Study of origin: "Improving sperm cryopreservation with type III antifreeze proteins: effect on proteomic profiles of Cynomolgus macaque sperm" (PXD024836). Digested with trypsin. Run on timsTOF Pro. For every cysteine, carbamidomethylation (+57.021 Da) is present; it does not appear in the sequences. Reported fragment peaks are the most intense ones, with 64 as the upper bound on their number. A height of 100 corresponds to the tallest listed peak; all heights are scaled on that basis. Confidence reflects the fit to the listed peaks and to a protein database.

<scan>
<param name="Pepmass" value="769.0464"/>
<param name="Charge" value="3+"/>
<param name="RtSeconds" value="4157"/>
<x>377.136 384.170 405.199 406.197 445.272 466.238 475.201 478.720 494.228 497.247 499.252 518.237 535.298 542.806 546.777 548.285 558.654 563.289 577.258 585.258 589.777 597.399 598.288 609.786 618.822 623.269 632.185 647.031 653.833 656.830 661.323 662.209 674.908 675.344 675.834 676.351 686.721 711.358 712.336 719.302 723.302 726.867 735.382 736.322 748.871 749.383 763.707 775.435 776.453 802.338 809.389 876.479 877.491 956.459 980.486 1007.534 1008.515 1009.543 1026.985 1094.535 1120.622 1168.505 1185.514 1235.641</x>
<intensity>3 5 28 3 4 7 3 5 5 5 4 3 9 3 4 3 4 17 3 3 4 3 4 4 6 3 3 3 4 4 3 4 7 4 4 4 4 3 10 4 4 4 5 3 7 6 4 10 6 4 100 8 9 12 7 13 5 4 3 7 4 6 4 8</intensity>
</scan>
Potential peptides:
1. AALPSHVVTMLDNFPTNLHPM | 99%
Mods: none | Elemental formula: C103H161N27O29S2 | Calculated mass: 2304.1395 Da | Precursor mass error: -9.6 ppm | Bonds covered: 10 of 20 | Neutral mass: 2304.117 Da | Termini: one end was not made by the enzyme
Peak annotations:
384.170 → y3+
405.199 → y7++
466.238 → internal TNLH
497.247 → y4+
563.289 → internal PTNLH
675.344 → b13++
712.336 → y6+
748.871 → b14++
775.435 → b8+
809.389 → y7+
876.479 → b9+
956.459 → y8+
1007.534 → b10+
1120.622 → b11+
1168.505 → y10-NH3+
1185.514 → y10+
1235.641 → b12+